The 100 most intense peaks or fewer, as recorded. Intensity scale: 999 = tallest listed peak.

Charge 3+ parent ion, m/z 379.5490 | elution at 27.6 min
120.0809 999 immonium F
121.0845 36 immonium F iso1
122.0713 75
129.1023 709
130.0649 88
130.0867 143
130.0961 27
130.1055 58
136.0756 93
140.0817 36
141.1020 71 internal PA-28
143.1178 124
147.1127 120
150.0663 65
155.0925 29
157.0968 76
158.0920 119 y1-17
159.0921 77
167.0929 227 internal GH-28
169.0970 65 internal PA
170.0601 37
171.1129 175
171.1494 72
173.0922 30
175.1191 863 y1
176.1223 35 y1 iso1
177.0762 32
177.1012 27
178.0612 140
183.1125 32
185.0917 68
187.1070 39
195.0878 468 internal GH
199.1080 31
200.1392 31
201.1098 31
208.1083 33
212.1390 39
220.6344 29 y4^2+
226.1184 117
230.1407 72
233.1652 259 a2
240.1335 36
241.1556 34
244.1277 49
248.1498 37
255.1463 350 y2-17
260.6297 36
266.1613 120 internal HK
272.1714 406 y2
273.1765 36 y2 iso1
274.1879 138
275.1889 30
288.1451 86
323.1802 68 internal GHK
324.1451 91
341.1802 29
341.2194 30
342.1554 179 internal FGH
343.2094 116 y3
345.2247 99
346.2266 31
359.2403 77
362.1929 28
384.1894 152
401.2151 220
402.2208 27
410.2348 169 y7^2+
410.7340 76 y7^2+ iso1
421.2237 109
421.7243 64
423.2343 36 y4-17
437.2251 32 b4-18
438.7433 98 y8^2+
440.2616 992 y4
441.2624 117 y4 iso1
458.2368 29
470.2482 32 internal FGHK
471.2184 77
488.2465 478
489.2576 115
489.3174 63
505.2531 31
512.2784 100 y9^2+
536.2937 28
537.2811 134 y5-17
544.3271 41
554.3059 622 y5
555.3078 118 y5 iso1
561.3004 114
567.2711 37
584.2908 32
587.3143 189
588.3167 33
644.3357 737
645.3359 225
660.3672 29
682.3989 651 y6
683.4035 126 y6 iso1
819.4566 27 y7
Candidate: LFGHKNPAPR [high]
PTMs: none; Elemental formula: C52H81N17O12; Calculated monoisotopic mass: 1135.6251 Da; Mass error: +0.1 ppm; Cleavages seen: 9 of 9; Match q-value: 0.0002; Protein: Putative ABC transporter ATP-binding protein TDE_2132 (TDE_2132, Q73KT5); Residues: 243-252; Taxon: Treponema denticola

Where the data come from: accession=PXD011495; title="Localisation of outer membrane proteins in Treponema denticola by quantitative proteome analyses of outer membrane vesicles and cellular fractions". The sample material stems from Treponema denticola ATCC 35405. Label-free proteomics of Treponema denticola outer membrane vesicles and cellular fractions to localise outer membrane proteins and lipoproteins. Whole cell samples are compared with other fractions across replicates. Experimental condition: strain: ATCC 35405. Enzyme: trypsin. Recorded on Q Exactive.